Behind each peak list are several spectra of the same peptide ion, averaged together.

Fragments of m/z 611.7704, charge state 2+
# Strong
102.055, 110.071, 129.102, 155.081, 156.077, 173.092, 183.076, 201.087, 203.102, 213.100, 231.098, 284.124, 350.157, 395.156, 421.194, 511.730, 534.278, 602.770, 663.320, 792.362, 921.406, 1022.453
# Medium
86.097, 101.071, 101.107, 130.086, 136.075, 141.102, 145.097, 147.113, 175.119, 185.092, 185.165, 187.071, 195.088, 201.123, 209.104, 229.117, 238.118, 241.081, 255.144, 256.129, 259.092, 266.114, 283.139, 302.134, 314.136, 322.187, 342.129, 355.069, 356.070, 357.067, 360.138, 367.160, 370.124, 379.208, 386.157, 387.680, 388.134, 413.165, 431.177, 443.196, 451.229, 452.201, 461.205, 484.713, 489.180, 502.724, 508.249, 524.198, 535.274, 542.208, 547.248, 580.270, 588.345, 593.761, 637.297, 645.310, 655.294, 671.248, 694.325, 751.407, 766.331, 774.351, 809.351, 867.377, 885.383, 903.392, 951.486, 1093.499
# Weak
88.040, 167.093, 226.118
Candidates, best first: {"EATEEELAHGH": 0.99}
Modifications: none
Bonds covered: 10 of 10
Organism: Escherichia coli
Ion assignments: imm H = 110.071 | a2+ = 173.092 | y3+ = 350.157 | y7+ = 792.362 | y2+ = 213.100 | y4+ = 421.194 | y1+ = 156.077 | internal TE = 231.098 | y6+ = 663.320 | a1+ = 102.055 | b2+ = 201.087 | y5+ = 534.278 | b2-H2O+ = 183.076 | b3-H2O+ = 284.124 | y8+ = 921.406 | parent-H2O++ = 602.770 | y9+ = 1022.453 | internal TE-CO = 203.102 | y9++ = 511.730 | y10+ = 1093.499 | y7-H2O+ = 774.351 | internal EE = 259.092 | y2-H2O+ = 195.088 | imm L/I = 86.097 | y8-H2O++ = 452.201 | y6-H2O+ = 645.310 | internal TEE = 360.138 | y8-H2O+ = 903.392 | b4-H2O+ = 413.165 | internal EE-H2O = 241.081 | y9-H2O++ = 502.724 | b3+ = 302.134 | y7-H2O++ = 387.680 | b5-H2O+ = 542.208 | y10++ = 547.248 | b6-H2O+ = 671.248 | y5+ M+1 = 535.274 | y8++ = 461.205 | internal TEE-H2O = 342.129 | internal AH = 209.104 | internal EEE-H2O = 370.124 | internal EEE = 388.134 | internal LAHG = 379.208 | internal TEEE = 489.180 | internal LAH = 322.187 | b4+ = 431.177 | internal ELAH = 451.229

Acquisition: The sample was taken from Escherichia coli. Precursors were fragmented using HCD.